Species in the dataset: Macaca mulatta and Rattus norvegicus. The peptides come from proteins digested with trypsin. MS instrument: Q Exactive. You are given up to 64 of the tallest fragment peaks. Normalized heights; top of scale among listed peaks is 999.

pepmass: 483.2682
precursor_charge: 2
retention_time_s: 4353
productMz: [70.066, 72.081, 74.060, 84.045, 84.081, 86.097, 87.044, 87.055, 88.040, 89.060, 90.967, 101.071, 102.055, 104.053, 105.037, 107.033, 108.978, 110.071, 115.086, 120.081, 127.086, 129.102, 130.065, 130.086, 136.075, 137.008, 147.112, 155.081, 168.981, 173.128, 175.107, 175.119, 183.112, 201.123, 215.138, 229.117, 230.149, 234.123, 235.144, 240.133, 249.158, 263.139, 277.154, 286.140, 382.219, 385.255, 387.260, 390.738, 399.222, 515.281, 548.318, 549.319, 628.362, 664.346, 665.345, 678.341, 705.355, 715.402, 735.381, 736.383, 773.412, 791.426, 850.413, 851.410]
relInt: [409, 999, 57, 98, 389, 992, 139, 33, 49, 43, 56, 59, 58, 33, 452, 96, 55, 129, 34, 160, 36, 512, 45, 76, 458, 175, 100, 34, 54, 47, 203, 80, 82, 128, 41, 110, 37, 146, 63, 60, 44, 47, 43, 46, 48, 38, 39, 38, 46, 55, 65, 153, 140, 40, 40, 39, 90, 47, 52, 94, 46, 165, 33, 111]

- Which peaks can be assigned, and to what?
  y2 175.11
y7 736.38
b2 230.15
b5 515.28
b6 628.36
b7 791.43
b7-H2O 773.41
a1 74.06
int EGV 286.14
int EGVL 399.22
imm. V 72.08
imm. E-H2O 84.05
imm. K-NH3 84.08
imm. L/I 86.10
imm. E 102.06
imm. Y 136.08

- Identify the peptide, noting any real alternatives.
  TKEGVLYVG
Confidence: 95%